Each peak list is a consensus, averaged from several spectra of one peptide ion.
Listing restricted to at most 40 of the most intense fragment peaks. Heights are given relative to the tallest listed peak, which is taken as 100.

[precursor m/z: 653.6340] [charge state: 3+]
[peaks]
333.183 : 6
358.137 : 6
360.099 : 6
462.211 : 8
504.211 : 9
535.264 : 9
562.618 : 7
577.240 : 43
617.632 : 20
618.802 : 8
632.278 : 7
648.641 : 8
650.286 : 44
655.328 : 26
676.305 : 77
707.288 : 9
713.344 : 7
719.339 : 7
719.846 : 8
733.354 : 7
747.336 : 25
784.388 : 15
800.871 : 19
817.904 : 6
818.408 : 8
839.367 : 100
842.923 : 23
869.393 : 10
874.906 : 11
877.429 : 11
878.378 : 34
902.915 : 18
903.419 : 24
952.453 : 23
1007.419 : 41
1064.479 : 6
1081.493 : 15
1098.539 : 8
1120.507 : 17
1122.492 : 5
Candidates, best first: {"KFMQDPMEIYVDDEAK": 0.99}
Elemental formula: C86H131N19O29S2; Monoisotopic mass: 1957.8802 Da; Intensity explained: 65%
Peak labels:
462.211: y4
577.240: y5
676.305: y6
839.367: y7
952.453: y8
1081.493: y9
535.264: b4
650.286: b5
747.336: b6
878.378: b7
1007.419: b8
504.211: b8^2
1120.507: b9
1064.479: y9-NH3
632.278: b5-H2O
719.339: a6
358.137: int. PME
360.099: int. DDE
733.354: int. PMEIYV

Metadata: Organism of origin: Zea mays. Fragment ions were generated by CID.